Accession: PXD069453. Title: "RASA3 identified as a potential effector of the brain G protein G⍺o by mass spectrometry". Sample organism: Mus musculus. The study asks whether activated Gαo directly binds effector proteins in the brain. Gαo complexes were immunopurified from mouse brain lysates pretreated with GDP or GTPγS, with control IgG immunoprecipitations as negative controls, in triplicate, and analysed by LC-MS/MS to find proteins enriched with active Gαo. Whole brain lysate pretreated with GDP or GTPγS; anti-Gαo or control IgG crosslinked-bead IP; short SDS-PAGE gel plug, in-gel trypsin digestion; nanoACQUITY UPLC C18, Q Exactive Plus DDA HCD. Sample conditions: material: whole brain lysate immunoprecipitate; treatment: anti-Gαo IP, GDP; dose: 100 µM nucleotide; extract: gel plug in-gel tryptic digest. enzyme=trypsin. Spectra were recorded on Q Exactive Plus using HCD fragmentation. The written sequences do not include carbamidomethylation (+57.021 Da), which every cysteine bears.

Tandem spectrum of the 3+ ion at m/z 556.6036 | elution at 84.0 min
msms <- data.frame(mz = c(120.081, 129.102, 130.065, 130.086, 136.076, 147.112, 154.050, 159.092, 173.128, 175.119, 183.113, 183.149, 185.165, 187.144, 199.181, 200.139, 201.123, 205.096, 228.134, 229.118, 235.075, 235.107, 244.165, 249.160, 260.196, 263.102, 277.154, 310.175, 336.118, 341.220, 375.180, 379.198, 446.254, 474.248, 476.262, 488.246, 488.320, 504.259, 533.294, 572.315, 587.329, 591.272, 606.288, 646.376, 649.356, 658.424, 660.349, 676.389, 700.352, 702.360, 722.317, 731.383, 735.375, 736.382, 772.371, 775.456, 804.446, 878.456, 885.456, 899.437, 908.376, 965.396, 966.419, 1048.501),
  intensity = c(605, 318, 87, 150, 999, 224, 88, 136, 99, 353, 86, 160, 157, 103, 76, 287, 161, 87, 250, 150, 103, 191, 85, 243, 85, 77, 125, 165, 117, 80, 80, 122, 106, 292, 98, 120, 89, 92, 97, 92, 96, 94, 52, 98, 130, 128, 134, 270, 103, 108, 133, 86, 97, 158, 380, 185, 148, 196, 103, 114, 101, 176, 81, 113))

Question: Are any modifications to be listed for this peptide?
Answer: The answer is no.

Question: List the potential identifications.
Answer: RSMVLDDDSPEIYK (0.99)

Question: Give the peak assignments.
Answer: 129.102: y1-H2O, 130.086: y1-NH3, 136.076: imm Y, 147.112: y1, 229.118: b4-NH3²⁺, 310.175: y2, 375.180: b3, 446.254: a4, 474.248: b4, 587.329: b5, 649.356: y5, 702.360: b6, 736.382: y6

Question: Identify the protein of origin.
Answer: Nexilin (Nexn, Q7TPW1), residues 280 to 293.

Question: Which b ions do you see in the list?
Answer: b3, b4, b5 and b6.

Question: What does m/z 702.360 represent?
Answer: The signal at m/z 702.360 corresponds to b6, namely the first 6 residues (RSMVLD), charge 1+.

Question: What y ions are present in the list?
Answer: y1, y2, y5 and y6.